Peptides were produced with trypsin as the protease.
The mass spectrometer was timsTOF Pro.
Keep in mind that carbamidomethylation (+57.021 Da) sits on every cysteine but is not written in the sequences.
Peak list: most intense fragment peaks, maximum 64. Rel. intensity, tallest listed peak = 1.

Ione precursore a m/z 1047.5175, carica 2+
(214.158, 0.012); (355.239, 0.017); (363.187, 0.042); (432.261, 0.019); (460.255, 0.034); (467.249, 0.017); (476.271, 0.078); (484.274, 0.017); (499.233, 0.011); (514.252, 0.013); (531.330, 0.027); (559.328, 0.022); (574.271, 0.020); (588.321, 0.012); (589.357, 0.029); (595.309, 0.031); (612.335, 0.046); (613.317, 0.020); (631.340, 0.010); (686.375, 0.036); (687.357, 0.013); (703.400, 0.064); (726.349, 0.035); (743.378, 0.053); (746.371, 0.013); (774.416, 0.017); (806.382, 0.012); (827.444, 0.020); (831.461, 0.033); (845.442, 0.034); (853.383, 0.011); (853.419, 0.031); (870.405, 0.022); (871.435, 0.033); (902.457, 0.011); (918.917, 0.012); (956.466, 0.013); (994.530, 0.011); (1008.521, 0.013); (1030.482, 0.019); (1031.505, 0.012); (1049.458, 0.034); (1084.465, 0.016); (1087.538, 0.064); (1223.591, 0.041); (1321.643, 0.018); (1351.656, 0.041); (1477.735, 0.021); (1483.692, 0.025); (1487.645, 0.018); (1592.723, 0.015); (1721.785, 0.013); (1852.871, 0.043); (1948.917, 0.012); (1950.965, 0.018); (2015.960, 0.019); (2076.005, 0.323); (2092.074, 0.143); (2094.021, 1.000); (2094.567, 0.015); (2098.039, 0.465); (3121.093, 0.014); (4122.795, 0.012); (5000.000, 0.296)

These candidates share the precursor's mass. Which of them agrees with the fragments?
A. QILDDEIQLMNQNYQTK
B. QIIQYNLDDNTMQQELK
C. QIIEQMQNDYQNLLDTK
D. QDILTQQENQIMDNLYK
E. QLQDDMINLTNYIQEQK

Selected: C, QIIEQMQNDYQNLLDTK. Matched b and y ions stand at 3 for A, 4 for B, 15 for C, 1 for D and 1 for E.

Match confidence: 99%
Explained peaks: 214.16 [a2], 355.24 [b3], 363.19 [y3], 467.25 [b4-NH3], 476.27 [y4], 484.27 [b4], 589.36 [y5], 595.31 [b5-NH3], 612.34 [b5], 686.38 [y6-NH3], 703.40 [y6], 726.35 [b6-NH3], 743.38 [b6], 831.46 [y7], 853.42 [b7-H2O], 870.41 [y14++], 871.44 [b7], 994.53 [y8], 1223.59 [y10], 1351.66 [y11], 1487.65 [b12-H2O], 1592.72 [y13-H2O], 1721.79 [y14-H2O], 1852.87 [y15], 1948.92 [y16-NH3], 2094.02 [prec]